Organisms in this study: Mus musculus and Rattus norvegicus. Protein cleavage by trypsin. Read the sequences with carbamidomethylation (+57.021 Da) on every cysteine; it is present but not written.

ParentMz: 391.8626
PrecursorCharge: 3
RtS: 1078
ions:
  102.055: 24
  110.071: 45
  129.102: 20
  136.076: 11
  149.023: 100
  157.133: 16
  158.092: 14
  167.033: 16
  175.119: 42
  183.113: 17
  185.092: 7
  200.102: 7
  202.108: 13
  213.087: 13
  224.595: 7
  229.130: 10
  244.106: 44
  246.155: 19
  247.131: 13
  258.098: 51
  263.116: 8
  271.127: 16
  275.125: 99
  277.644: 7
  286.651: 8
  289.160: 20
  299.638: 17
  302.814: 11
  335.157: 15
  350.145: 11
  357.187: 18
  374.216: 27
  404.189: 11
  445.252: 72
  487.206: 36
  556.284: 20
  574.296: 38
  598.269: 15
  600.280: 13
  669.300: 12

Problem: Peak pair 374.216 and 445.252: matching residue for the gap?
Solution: The separation is 71.036, consistent with alanine (A) at residue mass 71.037.

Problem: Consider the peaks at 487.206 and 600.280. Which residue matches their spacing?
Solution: The gap comes to 113.074. The residue that fits is leucine or isoleucine (L/I), residue mass 113.084.

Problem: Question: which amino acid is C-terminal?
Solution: R (arginine).

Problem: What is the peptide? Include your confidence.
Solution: HHPDLEAQAR, probability 99%

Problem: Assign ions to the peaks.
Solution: 102.055 (E immonium), 110.071 (H immonium), 158.092 (y1-NH3), 175.119 (y1), 185.092 (internal PD-CO), 200.102 (internal AQ), 213.087 (internal PD), 229.130 (y2-NH3), 244.106 (b4²⁺), 246.155 (y2), 247.131 (a2), 275.125 (b2), 350.145 (internal HPD), 357.187 (y3-NH3), 374.216 (y3), 445.252 (y4), 487.206 (b4), 556.284 (y5-H2O), 574.296 (y5), 600.280 (b5)

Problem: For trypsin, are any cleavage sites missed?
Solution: Zero.

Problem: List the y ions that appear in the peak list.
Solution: y1, y2, y3, y4 and y5.

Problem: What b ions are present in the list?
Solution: b2, b4 and b5.